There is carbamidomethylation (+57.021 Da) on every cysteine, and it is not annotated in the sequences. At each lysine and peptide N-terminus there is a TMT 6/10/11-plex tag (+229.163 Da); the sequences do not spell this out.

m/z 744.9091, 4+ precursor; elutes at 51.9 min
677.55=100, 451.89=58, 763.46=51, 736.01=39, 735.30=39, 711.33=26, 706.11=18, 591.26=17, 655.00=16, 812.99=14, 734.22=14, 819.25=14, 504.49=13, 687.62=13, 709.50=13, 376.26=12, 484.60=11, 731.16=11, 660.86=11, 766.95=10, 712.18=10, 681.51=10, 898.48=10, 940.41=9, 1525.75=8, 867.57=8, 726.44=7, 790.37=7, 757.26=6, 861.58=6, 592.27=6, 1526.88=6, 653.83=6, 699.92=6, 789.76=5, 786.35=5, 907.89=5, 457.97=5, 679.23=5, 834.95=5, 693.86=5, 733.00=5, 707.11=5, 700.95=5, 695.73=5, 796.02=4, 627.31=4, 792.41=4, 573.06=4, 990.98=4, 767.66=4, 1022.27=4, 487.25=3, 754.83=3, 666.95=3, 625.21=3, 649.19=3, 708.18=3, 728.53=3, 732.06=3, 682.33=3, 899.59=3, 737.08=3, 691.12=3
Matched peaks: y1 +K at 376.26 | y2 +Q at 504.49 | y3 +S at 591.26 | y5 +GS at 735.30 | y6 +Y at 898.48 | y13 at 1525.75 | y13^2 at 763.46 | y2-17 at 487.25 | y12-18^2 at 706.11 | b7-98^2 at 677.55 | b13-98^2 at 940.41 | b14-98^2 at 990.98 | y17^3 or y18-98^3 at 736.01 | y3+i at 592.27 | y6+i at 899.59 | y13+i at 1526.88
Likeliest peptide: KSPVGKS(ph)PPSTGSTYGSSQK - 50% or KS(ph)PVGKSPPSTGSTYGSSQK - 35%
Organism: Homo sapiens

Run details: The sample was sourced from Homo sapiens. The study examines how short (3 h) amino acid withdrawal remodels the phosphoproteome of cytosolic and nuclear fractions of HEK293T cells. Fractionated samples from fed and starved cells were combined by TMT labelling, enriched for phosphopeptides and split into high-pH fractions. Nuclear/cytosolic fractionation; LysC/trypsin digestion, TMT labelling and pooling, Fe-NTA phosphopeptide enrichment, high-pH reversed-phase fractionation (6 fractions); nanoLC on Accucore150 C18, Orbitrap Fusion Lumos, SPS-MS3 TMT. Enzymatic digestion was performed using trypsin. The instrument in this experiment was Orbitrap Fusion Lumos; ions were fragmented by CID. Fragment m/z values are accurate only to about 0.5.